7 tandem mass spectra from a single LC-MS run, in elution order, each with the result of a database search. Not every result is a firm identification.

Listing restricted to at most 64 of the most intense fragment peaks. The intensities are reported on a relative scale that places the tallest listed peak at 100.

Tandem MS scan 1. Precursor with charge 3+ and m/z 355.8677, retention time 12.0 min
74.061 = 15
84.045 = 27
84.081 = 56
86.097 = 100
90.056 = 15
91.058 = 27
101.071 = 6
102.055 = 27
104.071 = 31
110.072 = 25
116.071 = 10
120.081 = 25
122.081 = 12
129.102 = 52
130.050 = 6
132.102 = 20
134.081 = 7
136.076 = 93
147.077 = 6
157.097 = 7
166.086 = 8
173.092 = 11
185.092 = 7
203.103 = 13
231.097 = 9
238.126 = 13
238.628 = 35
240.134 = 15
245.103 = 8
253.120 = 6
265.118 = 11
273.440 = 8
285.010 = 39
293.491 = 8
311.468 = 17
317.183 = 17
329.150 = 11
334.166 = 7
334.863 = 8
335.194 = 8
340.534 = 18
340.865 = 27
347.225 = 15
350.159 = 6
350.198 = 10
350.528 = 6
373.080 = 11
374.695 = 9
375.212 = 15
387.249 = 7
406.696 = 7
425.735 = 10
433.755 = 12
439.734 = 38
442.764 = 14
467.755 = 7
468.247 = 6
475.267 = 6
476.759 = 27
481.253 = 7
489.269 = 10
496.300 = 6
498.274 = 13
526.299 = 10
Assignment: unknown

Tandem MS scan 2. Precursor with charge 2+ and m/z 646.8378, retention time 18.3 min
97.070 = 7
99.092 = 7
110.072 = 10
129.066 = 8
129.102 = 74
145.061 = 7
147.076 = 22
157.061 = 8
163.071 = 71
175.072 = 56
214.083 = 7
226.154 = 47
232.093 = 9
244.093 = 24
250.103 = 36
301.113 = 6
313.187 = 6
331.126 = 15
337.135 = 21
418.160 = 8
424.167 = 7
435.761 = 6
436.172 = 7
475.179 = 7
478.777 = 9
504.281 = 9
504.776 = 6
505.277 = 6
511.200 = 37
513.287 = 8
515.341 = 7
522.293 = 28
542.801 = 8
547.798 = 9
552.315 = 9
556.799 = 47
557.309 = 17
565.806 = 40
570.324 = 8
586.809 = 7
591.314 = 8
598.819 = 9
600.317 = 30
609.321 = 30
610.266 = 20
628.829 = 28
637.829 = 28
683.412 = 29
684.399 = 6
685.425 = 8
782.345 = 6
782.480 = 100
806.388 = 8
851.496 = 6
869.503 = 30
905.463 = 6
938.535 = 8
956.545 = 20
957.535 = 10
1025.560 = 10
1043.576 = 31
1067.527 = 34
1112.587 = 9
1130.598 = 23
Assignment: PKSKELVSSSSSG (very high, 99%)
Peak identities:
  163.071 y2
  250.103 y3
  337.135 y4
  424.167 y5
  511.200 y6
  610.266 y7
  1067.527 y11
  226.154 b2
  313.187 b3
  570.324 b5
  683.412 b6
  782.480 b7
  869.503 b8
  956.545 b9
  478.777 b9^2
  1043.576 b10
  522.293 b10^2
  1130.598 b11
  565.806 b11^2
  609.321 b12^2
  145.061 y2-H2O
  232.093 y3-H2O
  552.315 b5-H2O
  851.496 b8-H2O
  938.535 b9-H2O
  1025.560 b10-H2O
  513.287 b10-H2O^2
  1112.587 b11-H2O
  556.799 b11-H2O^2
  600.317 b12-H2O^2
  637.829 p-H2O^2
  147.076 int(SS-CO)
  157.061 int(SS-H2O)
  175.072 int(SS)

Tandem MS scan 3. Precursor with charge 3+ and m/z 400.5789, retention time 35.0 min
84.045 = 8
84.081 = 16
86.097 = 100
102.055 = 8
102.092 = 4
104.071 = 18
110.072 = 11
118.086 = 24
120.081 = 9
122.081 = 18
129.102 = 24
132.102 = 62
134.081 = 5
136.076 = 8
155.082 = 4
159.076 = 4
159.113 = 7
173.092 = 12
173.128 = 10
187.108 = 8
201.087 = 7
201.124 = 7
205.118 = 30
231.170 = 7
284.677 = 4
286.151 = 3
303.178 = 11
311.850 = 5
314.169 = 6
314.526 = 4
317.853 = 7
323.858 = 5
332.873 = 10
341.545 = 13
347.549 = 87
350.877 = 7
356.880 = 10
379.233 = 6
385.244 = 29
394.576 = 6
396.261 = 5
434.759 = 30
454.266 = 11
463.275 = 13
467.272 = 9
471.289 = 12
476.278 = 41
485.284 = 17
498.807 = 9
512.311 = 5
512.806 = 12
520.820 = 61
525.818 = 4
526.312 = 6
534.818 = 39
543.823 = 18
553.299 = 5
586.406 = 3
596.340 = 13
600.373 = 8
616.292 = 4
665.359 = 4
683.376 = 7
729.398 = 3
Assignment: REANRLKTVL (high, 90%)
Peak identities:
  132.102 y1
  231.170 y2
  286.151 b2
  314.169 b5^2
  434.759 b7^2
  485.284 b8^2
  534.818 b9^2
  476.278 b8-H2O^2
  394.576 p-H2O^3
  84.045 Imm-E-H2O
  84.081 Imm-K-NH3
  86.097 Imm-L/I
  102.055 Imm-E

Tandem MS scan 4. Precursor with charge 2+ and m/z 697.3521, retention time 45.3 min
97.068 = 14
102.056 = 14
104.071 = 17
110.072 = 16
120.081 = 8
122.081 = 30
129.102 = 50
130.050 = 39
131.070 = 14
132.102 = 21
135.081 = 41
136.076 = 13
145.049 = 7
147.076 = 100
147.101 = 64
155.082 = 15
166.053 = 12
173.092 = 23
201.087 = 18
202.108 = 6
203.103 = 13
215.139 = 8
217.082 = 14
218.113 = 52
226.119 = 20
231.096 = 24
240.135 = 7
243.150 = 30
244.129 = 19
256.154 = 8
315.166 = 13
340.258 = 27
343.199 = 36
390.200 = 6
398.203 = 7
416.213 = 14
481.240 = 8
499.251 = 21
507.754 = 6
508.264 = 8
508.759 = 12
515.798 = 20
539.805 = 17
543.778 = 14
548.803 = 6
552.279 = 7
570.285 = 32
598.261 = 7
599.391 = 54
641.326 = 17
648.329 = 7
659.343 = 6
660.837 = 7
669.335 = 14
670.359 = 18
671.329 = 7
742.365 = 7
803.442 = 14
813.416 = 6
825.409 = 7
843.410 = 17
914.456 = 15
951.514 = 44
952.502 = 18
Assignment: unidentified

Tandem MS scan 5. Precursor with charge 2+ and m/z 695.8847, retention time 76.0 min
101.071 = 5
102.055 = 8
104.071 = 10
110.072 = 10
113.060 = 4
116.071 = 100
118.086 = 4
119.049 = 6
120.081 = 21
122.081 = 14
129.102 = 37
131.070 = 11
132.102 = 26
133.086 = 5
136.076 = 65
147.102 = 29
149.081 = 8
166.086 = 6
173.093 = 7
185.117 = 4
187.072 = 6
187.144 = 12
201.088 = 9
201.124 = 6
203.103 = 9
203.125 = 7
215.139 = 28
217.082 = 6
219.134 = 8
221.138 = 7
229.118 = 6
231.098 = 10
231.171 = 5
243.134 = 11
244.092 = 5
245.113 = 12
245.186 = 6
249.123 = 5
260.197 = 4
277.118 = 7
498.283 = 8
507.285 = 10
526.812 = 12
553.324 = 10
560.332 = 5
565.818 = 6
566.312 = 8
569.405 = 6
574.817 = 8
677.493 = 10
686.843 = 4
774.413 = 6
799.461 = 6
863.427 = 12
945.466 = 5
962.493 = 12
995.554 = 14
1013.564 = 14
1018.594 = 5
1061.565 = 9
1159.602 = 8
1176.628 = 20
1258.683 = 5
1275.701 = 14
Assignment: TIKLLNENSYVP (high, 85%); else anything else (very low, 15%)
Peak identities:
  116.071 y1
  215.139 b2
  569.405 b5
  1013.564 b9
  507.285 b9^2
  1176.628 b10
  1275.701 b11
  995.554 b9-H2O
  498.283 b9-H2O^2
  1159.602 b10-NH3
  187.144 a2
  102.055 Imm-E
  136.076 Imm-Y

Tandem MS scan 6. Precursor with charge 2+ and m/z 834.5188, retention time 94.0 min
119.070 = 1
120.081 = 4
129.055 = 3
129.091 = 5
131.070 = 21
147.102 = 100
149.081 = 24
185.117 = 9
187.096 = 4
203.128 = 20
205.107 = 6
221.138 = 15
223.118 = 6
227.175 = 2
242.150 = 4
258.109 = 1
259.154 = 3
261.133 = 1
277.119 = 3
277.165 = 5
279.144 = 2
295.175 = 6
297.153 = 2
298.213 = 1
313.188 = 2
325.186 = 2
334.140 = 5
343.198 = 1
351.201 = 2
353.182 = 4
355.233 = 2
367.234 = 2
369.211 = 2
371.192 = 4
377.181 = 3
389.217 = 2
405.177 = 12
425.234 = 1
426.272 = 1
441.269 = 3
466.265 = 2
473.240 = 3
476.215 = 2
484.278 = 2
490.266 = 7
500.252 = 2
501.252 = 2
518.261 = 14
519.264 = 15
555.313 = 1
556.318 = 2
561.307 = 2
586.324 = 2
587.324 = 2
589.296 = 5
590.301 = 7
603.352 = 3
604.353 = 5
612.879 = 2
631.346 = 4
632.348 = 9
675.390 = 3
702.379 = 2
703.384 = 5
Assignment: no peptide assigned

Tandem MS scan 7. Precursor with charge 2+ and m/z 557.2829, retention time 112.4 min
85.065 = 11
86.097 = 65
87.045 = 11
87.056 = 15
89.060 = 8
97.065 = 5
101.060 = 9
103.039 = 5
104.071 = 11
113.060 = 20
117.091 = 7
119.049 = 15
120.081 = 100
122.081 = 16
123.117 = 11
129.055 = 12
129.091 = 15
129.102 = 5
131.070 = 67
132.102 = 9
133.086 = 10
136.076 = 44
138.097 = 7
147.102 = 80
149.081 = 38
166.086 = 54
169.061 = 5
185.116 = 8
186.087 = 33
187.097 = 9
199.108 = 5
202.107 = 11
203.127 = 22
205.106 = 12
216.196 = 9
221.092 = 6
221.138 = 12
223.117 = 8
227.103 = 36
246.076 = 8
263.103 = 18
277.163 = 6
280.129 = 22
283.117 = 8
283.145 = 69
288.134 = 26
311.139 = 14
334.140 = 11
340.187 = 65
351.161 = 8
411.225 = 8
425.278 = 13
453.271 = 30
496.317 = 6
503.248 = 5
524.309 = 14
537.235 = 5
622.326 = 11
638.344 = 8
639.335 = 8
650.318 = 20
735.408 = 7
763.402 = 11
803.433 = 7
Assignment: YFPELIANF (high, 95%)
Peak identities:
  166.086 y1
  280.129 y2
  803.433 y7
  311.139 b2
  537.235 b4
  650.318 b5
  763.402 b6
  263.103 y2-NH3
  334.140 y3-NH3
  283.145 a2
  622.326 a5
  735.408 a6
  340.187 int(PEL)
  453.271 int(PELI)
  524.309 int(PELIA)
  86.097 Imm-L/I
  87.056 Imm-N
  120.081 Imm-F
  136.076 Imm-Y

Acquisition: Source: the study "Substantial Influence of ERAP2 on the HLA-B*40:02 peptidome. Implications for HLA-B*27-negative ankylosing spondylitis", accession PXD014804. The material is from Homo sapiens. Conditions of this sample: strain: HMy2.C1R transfected with HLA-B*40:02; material: B lymphoblastoid cells; extract: HLA class I-bound peptides (W6/32 immunoaffinity, acid elution). The peptides were measured without protease digestion. The mass spectrometer used was Q Exactive, with HCD as the fragmentation method.